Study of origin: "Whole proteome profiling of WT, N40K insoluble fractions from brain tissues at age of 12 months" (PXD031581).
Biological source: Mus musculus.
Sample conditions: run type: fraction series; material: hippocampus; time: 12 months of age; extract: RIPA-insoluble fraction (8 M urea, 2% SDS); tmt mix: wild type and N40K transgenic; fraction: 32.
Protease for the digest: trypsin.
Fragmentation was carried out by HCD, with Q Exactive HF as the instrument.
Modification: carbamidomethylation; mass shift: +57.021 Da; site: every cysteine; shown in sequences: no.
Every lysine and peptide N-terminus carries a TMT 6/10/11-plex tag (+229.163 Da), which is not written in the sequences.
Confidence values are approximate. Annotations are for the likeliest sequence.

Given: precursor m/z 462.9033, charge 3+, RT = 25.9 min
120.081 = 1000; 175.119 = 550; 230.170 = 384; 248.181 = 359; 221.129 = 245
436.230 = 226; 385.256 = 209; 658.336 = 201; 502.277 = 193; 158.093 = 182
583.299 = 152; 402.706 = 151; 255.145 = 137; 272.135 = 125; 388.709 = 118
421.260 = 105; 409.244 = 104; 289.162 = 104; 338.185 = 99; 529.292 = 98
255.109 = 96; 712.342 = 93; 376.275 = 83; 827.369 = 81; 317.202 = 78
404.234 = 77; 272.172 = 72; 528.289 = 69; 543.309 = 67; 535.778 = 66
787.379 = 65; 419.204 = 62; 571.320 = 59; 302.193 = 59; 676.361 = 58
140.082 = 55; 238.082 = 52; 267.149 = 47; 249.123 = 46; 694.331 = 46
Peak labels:
y1 +R: 175.12
y2 +N: 289.16
y3 +F: 436.23
y4 +F: 583.30
y5 +E: 712.34
y6 +D: 827.37
b1 +S: 317.20
b2 +S: 404.23
b4^2 +RD: 338.19
b5^2 +E: 402.71
y1-17: 158.09
y2-17: 272.14
y3-17: 419.20
y5-18: 694.33
b3-17: 543.31
b4-17: 658.34
b5-17: 787.38
imm(F): 120.08
intact tag: 230.17
Plausible peptides:
* SSRDEFFNR: very high
Modifications: only the fixed ones; Molecular formula: C57[13C]4H92N17[15N]O19; Precursor error: -0.7 ppm; Backbone bonds with an ion: 8 of 8; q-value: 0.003; From protein: Brain-enriched guanylate kinase-associated protein (Begain, Q68EF6); Organism: Mus musculus; Observed mass: 1385.688 Da; Cleavage: one end was not made by the enzyme; Order not fixed by the main ion series: none